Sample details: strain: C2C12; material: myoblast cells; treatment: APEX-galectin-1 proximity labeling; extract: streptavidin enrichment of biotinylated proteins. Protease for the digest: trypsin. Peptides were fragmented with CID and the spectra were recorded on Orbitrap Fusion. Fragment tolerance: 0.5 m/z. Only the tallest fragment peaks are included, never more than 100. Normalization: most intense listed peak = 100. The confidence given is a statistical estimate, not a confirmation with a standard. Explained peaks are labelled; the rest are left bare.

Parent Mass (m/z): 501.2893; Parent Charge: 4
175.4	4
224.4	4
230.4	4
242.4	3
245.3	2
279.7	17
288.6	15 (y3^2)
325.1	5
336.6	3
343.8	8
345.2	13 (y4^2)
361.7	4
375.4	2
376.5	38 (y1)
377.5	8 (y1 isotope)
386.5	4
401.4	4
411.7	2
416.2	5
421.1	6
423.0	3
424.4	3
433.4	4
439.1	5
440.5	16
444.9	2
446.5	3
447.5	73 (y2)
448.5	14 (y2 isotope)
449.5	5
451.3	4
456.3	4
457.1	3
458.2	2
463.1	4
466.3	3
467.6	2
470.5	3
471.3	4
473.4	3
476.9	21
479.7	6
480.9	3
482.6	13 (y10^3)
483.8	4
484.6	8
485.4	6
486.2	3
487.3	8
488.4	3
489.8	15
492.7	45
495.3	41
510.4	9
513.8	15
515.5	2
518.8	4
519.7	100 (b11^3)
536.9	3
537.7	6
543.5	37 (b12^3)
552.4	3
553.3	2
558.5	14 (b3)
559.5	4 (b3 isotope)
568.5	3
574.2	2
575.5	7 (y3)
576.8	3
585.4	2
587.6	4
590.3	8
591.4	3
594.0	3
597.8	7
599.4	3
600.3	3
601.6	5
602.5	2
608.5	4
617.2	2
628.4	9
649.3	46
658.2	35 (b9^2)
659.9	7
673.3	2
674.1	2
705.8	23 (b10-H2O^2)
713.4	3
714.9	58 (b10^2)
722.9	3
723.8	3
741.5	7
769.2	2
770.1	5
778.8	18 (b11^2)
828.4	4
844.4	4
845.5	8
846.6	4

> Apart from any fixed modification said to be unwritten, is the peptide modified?
Yes, the peptide carries a TMT 6/10/11-plex tag on K3 and a TMT 6/10/11-plex tag on K13.

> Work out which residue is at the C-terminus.
K (lysine).

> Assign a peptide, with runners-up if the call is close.
EAK(tmt)EEYHVVIQAK(tmt), strong

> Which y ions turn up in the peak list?
y1, y2, y3, y4 and y10.

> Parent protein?
Cadherin-11 (Cdh11, P55288), residues 227 to 239; it is shared, with other genes numbering 1.